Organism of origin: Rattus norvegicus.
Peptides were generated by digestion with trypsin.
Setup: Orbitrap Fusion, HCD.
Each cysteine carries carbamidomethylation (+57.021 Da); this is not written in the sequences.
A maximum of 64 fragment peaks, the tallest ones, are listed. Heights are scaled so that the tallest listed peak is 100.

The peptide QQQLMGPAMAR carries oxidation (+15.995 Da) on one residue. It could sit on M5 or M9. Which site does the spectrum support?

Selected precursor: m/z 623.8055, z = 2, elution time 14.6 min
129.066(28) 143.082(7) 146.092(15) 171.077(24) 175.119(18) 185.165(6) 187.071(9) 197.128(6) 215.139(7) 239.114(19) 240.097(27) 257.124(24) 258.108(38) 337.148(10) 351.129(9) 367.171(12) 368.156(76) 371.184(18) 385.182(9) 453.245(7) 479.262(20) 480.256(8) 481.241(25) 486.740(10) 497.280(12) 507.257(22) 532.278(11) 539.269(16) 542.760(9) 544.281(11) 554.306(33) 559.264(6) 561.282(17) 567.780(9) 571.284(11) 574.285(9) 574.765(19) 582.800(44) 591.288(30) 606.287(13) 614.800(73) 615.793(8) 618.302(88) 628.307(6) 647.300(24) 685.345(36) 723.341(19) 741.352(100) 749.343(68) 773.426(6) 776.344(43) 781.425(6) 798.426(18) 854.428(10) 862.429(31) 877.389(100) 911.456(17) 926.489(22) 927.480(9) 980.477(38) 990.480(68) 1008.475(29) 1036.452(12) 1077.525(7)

The residue carrying it is M9: QQQLMGPAM[Oxidation]AR. The assignment to M9 agrees with y5 at 561.282 and y6 at 618.302, while the assignment to M5 does not.

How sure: almost certain, 99%
Annotation:
* 618.302 = y6
* 368.156 = b3-NH3
* 614.800 = precursor-H2O^2
* 749.343 = y7
* 990.480 = y9
* 685.345 = y7-CH4SO
* 554.306 = y6-CH4SO
* 862.429 = y8
* 240.097 = b2-NH3
* 481.241 = b4-NH3
* 257.124 = b2
* 926.489 = y9-CH4SO
* 239.114 = b2-H2O
* 798.426 = y8-CH4SO
* 175.119 = y1
* 561.282 = y5
* 367.171 = b3-H2O
* 497.280 = y5-CH4SO
* 385.182 = b3
* 480.256 = b4-H2O